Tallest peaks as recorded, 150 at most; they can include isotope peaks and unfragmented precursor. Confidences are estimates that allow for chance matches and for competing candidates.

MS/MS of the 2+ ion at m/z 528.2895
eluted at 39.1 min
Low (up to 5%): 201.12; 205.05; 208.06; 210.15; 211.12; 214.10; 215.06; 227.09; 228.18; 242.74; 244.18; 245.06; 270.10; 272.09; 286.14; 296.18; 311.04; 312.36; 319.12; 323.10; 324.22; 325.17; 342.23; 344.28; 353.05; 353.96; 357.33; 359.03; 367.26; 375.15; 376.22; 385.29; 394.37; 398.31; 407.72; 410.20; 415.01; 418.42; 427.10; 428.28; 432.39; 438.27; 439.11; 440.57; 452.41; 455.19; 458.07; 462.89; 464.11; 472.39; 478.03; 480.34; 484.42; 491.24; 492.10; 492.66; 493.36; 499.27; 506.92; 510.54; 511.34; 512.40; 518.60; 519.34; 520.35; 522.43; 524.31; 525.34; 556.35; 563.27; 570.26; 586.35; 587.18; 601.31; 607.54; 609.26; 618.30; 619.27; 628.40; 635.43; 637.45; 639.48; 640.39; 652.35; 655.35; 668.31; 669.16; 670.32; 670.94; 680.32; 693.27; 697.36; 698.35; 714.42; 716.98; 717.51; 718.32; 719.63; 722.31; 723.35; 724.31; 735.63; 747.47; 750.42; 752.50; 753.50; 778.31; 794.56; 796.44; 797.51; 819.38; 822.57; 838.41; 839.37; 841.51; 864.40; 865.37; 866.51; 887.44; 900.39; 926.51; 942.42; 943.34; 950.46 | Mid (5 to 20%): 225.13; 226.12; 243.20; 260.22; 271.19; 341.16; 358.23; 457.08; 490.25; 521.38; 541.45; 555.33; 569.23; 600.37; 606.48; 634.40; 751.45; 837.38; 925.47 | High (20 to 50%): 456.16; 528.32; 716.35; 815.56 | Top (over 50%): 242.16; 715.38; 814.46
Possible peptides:
- LQVPQDDIK | 99%
Modified residues: none
Chemical formula: C46H78N12O16
Monoisotopic mass: 1054.5659 Da
Precursor error: -1.4 ppm
Bonds covered: 6 of 8
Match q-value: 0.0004
Termini: one end was not made by the enzyme
Order taken from the database: L1-Q2, I8-K9
Peak assignments:
225.13  b2-NH3
242.16  b2
260.22  y2
324.22  b3-NH3
341.16  b3
358.23  y3-NH3 or y6(2+)
375.15  y3
438.27  b4
490.25  y4
618.30  y5
619.27  y5 M+1
697.36  y6-H2O
715.38  y6
716.35  y6 M+1
814.46  y7
815.56  y7 M+1
925.47  y8-NH3
926.51  y8-NH3 M+1

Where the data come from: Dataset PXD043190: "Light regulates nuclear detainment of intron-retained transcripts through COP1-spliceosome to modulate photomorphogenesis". Source species: Arabidopsis thaliana. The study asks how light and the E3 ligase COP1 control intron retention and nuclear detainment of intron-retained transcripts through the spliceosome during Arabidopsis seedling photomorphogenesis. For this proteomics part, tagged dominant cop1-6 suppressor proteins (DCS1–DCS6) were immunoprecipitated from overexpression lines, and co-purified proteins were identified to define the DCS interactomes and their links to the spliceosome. Sample details: genotype: DCS6 overexpression (YFP tag); treatment: immunoprecipitation bait DCS6 (YFP tag). The digestion used trypsin. MS2 spectra: HCD, acquired on Orbitrap Fusion. Low-resolution MS/MS; allow 0.5 m/z on fragment masses.